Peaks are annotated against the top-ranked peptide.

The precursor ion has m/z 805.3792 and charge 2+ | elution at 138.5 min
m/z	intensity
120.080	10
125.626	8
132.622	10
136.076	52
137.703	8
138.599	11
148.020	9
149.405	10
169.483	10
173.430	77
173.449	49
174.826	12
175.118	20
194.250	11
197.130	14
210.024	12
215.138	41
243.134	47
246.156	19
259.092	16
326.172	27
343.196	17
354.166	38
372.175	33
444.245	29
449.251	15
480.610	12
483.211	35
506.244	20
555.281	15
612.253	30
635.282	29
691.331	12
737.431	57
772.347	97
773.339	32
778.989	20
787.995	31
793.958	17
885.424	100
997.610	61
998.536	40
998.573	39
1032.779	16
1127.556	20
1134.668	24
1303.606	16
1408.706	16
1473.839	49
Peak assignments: 175.12 [y1 +R]; 246.16 [y2 +A]; 506.24 [y4 +ME]; 635.28 [y5 +E]; 772.35 [y6 +H]; 885.42 [y7 +L]; 1127.56 [y9 +EI]; 354.17 [b3 +(-17.03)-QEL]; 483.21 [b4 +E]; 612.25 [b5 +E]; 555.28 [y9-H2O(2+)]; 326.17 [a3]; 372.18 [ELE internal]
Peptide matches:
1. (-17.03)-QELEEILHEMEAR | 0.99
Precursor mass error: -0.9 ppm
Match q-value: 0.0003
Protein match: Myosin-11 (Myh11, O08638)
Position in protein: 918-930
Order taken from the database: Q1-L3, M10-E11

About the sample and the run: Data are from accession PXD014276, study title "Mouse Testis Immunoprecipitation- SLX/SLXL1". Sampled organism(s): Mus musculus. Immunoprecipitation of SLX/SLXL1 from mouse testis lysate followed by mass spectrometry. Testes from wild type, Slx knockout, Slxl1 knockout and double knockout males were compared to identify interacting proteins. The sample: material: testis lysate; treatment: SLX/SLXL1 antibody immunoprecipitation. Protease used: trypsin. Fragmentation technique: HCD.